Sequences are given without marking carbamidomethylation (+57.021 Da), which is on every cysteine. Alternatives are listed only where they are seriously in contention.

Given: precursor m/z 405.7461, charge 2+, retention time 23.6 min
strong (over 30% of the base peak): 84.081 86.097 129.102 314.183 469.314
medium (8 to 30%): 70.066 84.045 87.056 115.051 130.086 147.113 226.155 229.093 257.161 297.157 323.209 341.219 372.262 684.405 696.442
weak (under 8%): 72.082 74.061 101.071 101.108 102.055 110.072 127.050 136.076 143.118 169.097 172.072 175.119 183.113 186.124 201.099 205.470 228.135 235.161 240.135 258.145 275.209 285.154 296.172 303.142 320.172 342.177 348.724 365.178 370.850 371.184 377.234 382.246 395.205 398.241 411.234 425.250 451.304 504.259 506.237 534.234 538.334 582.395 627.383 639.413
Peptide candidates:
#1 GGGGLPPKK (prob. 99%)
Modified residues: none
Formula: C36H63N11O10
Calculated mass: 809.4759 Da
Precursor mass error: +2.1 ppm
Explained intensity: 72%
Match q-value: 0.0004
From protein: Probable ATP-dependent RNA helicase DDX17 (DDX17, Q92841)
Protein's organism: Homo sapiens
Order taken from the database: none
Peaks accounted for: 469.31 -> y4; 129.10 -> y1-H2O; 86.10 -> imm. L/I; 84.08 -> imm. K-NH3; 314.18 -> a5; 229.09 -> b4; 147.11 -> y1; 323.21 -> int(PPK); 115.05 -> b2; 70.07 -> imm. P; 372.26 -> y3; 87.06 -> a2; 226.16 -> int(PK); 130.09 -> y1-NH3; 696.44 -> y7; 342.18 -> b5; 201.10 -> a4; 172.07 -> b3; 451.30 -> y4-H2O; 348.72 -> y7²⁺; 377.23 -> y8²⁺; 275.21 -> y2; 639.41 -> y6; 235.16 -> y4²⁺; 582.40 -> y5; 101.11 -> imm. K; 228.14 -> int(GGL); 285.15 -> int(GGGL)

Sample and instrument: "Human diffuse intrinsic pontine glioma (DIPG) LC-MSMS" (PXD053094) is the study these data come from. Taxon: Homo sapiens. Sample details: material: anti-Flag immunoprecipitate from whole-cell lysate; extract: Flag affinity pull-down, SDS-PAGE gel bands. Proteins were proteolysed with trypsin. Spectra from Q Exactive HF, fragmentation method HCD.